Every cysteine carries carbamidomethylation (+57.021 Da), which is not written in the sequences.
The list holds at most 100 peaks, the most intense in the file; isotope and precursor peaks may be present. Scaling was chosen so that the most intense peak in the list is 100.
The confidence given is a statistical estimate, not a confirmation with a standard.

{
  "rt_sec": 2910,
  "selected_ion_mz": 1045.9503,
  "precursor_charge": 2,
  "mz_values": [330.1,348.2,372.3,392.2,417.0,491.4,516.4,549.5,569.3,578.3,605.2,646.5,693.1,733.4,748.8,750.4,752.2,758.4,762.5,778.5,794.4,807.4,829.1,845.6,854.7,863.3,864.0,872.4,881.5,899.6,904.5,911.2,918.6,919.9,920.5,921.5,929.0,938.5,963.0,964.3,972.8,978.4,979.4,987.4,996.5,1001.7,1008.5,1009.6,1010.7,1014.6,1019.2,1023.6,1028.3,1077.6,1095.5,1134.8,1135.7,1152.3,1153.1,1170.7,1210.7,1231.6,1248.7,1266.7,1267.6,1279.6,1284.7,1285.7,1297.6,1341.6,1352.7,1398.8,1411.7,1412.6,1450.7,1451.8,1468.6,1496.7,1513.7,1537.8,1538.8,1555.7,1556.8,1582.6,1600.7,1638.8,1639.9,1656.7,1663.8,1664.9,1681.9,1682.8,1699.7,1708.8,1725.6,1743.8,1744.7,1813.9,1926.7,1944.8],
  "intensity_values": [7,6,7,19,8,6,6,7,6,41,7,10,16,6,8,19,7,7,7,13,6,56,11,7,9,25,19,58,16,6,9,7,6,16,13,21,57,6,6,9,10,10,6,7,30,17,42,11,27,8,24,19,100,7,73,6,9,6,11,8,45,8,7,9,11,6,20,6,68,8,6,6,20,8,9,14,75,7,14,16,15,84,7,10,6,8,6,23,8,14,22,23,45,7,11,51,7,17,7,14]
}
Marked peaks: y_3 392.2 | y_4 491.4 | y_5 578.3 | y_7 750.4 | y_8 807.4 | y_9 921.5 | y_10 1008.5 | y_11 1095.5 | y_12 1210.7 | y_13 1297.6 | y_14 1411.7 | y_15 1468.6 | y_16 1555.7 | y_16++ 778.5 | y_17 1656.7 | y_17++ 829.1 | y_18 1743.8 | y_18++ 872.4 | y_19++ 929.0 | b_3 348.2 | b_8 794.4 | b_9 881.5 | b_10 996.5 | b_12 1170.7 | b_13 1284.7 | b_14 1341.6 | b_16 1513.7 | b_17 1600.7 | b_18 1699.7 | b_19 1813.9 | b_20 1944.8 | y_7-NH3 733.4 | y_9-NH3 904.5 | y_11-H2O 1077.6 | y_13-H2O 1279.6 | y_17-H2O 1638.8 | y_19-H2O++ 919.9 | b_6-H2O 605.2 | b_10-H2O 978.4 | b_13-H2O 1266.7 | b_13-NH3 1267.6 | b_16-NH3 1496.7 | b_17-H2O 1582.6 | b_20-H2O 1926.7 | b_9-H2O or y_18-H2O++ 863.3 | y_10 13C 1009.6 | b_13 13C 1285.7 | y_14 13C 1412.6 | y_16 13C 1556.8 | y_17-H2O 13C 1639.9 | y_18 13C 1744.7
First choice: YAISTSGNSDSSNGGDSVNMK
P(correct): 0.99
Other candidates: n/a
Modifications: none
Chemical formula: C82H131N25O37S
Calculated monoisotopic mass: 2089.8858 Da
Intensity explained: 66%
Bond coverage: 18 of 20

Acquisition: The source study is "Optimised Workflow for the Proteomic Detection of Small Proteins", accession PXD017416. In terms of species, the sample is from Bacillus subtilis subsp. subtilis str. 168. Digest: trypsin. Precursor fragmentation: CID. Expect fragment mass errors of up to 0.5 m/z.